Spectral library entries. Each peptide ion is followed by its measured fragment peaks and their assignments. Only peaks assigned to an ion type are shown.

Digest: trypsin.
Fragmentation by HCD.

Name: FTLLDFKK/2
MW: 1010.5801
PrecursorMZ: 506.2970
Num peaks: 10
86.095 65 L/I immonium
120.080 86 F immonium
129.101 48 y1-H2O
147.112 32 y1
221.126 58 a2
231.112 21 b2-H2O
537.296 28 y4
650.389 53 y5
763.470 100 y6
864.511 47 y7
How sure: almost certain, 99%